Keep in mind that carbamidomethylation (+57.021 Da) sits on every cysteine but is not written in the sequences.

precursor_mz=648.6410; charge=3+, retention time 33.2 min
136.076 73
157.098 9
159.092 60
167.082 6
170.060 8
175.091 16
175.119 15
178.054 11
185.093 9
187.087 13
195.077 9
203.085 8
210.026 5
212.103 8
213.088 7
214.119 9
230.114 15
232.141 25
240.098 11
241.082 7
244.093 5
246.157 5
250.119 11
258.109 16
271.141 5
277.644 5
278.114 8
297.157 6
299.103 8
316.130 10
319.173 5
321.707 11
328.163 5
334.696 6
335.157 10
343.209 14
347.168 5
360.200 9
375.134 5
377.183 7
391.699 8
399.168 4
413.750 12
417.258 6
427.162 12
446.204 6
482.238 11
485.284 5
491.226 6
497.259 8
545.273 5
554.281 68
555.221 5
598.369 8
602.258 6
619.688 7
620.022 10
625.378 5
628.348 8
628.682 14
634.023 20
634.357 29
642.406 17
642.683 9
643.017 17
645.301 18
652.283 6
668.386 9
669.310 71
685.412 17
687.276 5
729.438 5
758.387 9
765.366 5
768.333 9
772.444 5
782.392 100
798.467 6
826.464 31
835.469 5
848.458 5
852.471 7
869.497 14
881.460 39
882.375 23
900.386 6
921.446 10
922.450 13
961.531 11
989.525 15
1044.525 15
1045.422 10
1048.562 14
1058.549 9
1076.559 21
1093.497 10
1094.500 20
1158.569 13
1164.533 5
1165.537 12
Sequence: QEWEGGVNYVIDGHNAR 99%
Molecular formula: C84H122N26O28
Matched intensity: 51%
Backbone bonds with an ion: 12 of 16
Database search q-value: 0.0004
Source protein: Short chain amide porin (NITINOP_2921, A0A0S4KUZ2)
Position in protein: 382-398
Taxon: Candidatus Nitrospira
Precursor neutral mass: 1942.901 Da
Order not fixed by the main ion series: Q1-E2, W3-G6
Fragment ions: [(136.076, "Imm-Y"), (157.098, "GV internal"), (159.092, "Imm-W"), (175.119, "y1"), (214.119, "VN internal"), (230.114, "a2"), (240.098, "b2-H2O"), (241.082, "b2-NH3"), (244.093, "EGG internal"), (246.157, "y2"), (250.119, "NY-CO internal"), (258.109, "b2"), (271.141, "GVN internal"), (277.644, "y5++"), (278.114, "NY internal"), (316.130, "EW internal"), (328.163, "GGVN internal"), (335.157, "y6++"), (360.200, "y3"), (377.183, "VNY internal"), (391.699, "y7++"), (427.162, "b3-NH3"), (497.259, "y4"), (554.281, "y5"), (555.221, "b4-H2O"), (652.283, "y6-NH3"), (669.310, "y6"), (687.276, "b6"), (765.366, "y7-NH3"), (768.333, "b7-H2O"), (782.392, "y7"), (881.460, "y8"), (882.375, "b8-H2O"), (900.386, "b8"), (1044.525, "y9"), (1158.569, "y10")]

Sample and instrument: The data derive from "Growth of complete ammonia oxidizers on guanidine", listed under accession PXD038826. Organism of origin: Candidatus Nitrospira inopinata. Enzyme: trypsin. These are HCD spectra acquired on Q Exactive HF.